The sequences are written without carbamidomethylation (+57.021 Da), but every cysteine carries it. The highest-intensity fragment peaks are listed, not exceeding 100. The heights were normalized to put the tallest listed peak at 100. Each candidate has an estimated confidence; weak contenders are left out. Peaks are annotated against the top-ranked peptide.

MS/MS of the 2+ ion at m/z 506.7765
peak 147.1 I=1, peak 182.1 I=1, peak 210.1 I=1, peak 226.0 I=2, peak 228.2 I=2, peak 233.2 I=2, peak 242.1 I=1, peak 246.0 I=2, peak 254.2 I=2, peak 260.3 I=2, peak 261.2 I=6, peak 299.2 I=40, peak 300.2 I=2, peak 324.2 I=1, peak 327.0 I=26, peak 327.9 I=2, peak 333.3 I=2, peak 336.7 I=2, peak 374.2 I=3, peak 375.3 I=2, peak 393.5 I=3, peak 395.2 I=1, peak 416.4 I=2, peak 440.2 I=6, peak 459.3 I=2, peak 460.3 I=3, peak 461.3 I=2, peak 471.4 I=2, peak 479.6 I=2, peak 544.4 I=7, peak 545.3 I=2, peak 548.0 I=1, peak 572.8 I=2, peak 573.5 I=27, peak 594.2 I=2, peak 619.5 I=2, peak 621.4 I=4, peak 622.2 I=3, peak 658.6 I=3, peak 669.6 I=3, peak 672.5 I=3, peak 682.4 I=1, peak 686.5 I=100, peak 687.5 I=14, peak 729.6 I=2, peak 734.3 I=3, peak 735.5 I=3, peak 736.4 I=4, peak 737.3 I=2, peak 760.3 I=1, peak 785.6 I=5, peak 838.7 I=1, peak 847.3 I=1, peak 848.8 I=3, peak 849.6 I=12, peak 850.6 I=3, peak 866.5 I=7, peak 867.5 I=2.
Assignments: 686.5 [y6], 299.2 [a2], 573.5 [y5], 327.0 [b2], 687.5 [y6 isotope], 849.6 [y7], 866.5 [b7], 440.2 [b3], 736.4 [b6-NH3], 850.6 [y7 isotope], 459.3 [y4], 737.3 [b6-NH3 isotope], 867.5 [b7 isotope]
Best candidate: YYINQAIK [99%]
PTMs: none | Molecular formula: C48H73N11O13 | Share of listed intensity explained: 70% | Neutral mass: 1011.538 Da | Order not shown by the fragments: Q5-I7

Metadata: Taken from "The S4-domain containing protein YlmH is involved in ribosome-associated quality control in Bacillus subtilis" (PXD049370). The biological source of the sample is Bacillus subtilis subsp. subtilis str. 168. The study looks for new ribosome rescue factors in Bacillus subtilis and identifies YlmH as a ribosome-associated quality control factor. Proteomics of anti-FLAG pull-downs (YlmH-FLAG, other tagged proteins and an untagged control) confirmed that YlmH co-purifies with 50S ribosomal subunit proteins. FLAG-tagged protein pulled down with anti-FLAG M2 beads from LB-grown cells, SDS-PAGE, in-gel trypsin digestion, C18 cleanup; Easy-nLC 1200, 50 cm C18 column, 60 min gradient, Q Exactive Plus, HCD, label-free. The sample: strain: 168; material: cells; medium: LB; extract: anti-FLAG affinity pull-down, in-gel tryptic digest. The peptides result from digestion with trypsin. Analysis was carried out on Q Exactive Plus. Fragment masses are of low resolution, good to about 0.5 m/z.